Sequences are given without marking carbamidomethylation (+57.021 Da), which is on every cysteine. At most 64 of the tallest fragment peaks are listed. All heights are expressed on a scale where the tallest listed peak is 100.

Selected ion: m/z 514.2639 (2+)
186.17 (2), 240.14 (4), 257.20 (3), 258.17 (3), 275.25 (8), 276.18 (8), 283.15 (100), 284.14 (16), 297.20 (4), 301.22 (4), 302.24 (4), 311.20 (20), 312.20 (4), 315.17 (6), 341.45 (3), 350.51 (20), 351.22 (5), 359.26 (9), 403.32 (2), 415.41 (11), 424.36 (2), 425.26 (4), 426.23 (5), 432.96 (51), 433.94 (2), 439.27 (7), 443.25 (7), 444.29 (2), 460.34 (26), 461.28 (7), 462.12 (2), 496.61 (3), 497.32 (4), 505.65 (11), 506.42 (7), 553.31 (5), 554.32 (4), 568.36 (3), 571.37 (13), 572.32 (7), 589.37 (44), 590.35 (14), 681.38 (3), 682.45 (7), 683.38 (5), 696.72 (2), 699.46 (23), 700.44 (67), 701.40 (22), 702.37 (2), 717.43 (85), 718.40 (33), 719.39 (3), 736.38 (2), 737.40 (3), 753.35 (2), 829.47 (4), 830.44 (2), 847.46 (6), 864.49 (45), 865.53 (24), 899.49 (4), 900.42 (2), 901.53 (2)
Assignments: 257.20 -> y_2-H2O, 258.17 -> y_2-NH3, 275.25 -> y_2, 283.15 -> a_2, 311.20 -> b_2, 359.26 -> y_6²⁺, 403.32 -> y_3, 432.96 -> y_7²⁺, 439.27 -> b_3, 460.34 -> y_4, 461.28 -> y_4 iso1, 568.36 -> b_4, 571.37 -> y_5-H2O, 589.37 -> y_5, 590.35 -> y_5 iso1, 699.46 -> y_6-H2O, 700.44 -> y_6-NH3, 701.40 -> y_6-NH3 iso1, 717.43 -> y_6, 718.40 -> y_6 iso1, 736.38 -> b_6-NH3, 753.35 -> b_6, 847.46 -> y_7-NH3, 864.49 -> y_7, 865.53 -> y_7 iso1
Peptide candidates:
- YFQEGQKK	0.99
Molecular formula: C47H70N12O14
Theoretical neutral mass: 1026.5134 Da
Backbone bonds with an ion: 6 of 7
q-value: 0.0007
Measured neutral mass: 1026.513 Da

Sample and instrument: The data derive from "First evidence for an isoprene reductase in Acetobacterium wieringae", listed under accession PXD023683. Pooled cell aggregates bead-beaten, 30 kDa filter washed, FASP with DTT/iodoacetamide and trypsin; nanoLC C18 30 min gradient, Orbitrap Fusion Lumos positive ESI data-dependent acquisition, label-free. The proteins were cleaved with trypsin. The instrument was Orbitrap Fusion Lumos, and the fragmentation method was HCD. Fragments were measured at unit resolution, so match them within 0.5 m/z.